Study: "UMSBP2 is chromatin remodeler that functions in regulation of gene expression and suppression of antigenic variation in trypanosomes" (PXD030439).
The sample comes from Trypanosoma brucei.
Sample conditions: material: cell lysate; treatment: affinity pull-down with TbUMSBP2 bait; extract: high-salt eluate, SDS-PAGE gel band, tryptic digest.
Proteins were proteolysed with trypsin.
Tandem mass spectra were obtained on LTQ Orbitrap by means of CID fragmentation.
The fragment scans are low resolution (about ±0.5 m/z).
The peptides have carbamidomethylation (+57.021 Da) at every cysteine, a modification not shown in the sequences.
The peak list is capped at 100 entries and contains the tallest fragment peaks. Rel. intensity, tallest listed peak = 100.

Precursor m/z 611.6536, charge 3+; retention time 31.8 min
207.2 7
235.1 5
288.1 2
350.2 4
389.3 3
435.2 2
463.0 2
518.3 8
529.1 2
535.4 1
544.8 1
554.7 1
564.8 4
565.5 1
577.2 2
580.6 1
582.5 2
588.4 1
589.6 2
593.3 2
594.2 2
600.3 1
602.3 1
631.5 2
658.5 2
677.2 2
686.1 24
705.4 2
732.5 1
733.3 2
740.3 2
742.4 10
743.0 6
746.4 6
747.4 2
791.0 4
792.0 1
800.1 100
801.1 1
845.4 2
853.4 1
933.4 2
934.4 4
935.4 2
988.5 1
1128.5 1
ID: SFDINKPGEVDIETLR
Match probability: 0.99
Theoretical neutral mass: 1831.9316 Da
Precursor neutral mass: 1831.939 Da
Residues whose order the peaks leave open: S1-F2, N5-K6, P7-E9, T14-R16
Marked peaks:
| m/z | ion |
|---|---|
| 207.2 | a2 |
| 235.1 | b2 |
| 350.2 | b3 |
| 389.3 | y3 |
| 518.3 | y4 |
| 564.8 | y10++ |
| 631.5 | y5 |
| 686.1 | y12++ |
| 742.4 | y13++ |
| 746.4 | y6 |
| 747.4 | y6 M+1 |
| 791.0 | y14-H2O++ |
| 800.1 | y14++ |
| 845.4 | y7 |
| 988.5 | b9 |